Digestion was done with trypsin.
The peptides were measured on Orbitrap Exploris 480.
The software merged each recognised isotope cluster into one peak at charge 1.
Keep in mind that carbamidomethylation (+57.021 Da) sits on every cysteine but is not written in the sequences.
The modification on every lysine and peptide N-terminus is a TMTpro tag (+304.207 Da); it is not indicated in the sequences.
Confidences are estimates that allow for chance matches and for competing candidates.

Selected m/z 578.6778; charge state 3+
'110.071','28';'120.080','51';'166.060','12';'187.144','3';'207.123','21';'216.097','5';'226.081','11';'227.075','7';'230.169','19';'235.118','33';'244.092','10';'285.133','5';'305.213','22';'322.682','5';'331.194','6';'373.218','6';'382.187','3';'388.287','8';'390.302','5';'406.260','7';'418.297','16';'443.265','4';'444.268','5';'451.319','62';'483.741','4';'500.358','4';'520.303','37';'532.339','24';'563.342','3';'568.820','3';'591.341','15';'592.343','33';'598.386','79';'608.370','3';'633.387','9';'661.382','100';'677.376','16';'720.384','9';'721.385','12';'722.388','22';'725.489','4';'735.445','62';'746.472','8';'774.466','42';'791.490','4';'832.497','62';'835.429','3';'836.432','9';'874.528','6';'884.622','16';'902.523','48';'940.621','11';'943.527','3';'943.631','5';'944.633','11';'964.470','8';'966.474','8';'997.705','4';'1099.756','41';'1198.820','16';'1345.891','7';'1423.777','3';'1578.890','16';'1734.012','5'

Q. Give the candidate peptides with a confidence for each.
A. INELQPHFK (0.99)

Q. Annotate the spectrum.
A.
110.071  Imm-H
120.080  Imm-F
207.123  PH-CO internal
216.097  NE-CO internal
226.081  NE-H2O internal
235.118  PH internal
244.092  NE internal
285.133  HF internal
305.213  tag ion
382.187  PHF internal
390.302  a1
418.297  b1
451.319  y1
532.339  b2
568.820  b7(2+)
598.386  y2
633.387  a3
661.382  b3
735.445  y3
746.472  a4
774.466  b4
832.497  y4
874.528  a5
902.523  b5
943.527  y5-NH3
1734.012  parent

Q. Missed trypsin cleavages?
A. Zero.

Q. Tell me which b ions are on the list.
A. b1, b2, b3, b4, b5 and b7.

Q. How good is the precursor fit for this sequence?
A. Error -0.3 ppm vs. calculated m/z 578.6780.

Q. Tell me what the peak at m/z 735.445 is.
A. m/z 735.445 is y3: the last 3 residues (HFK), charge 1+.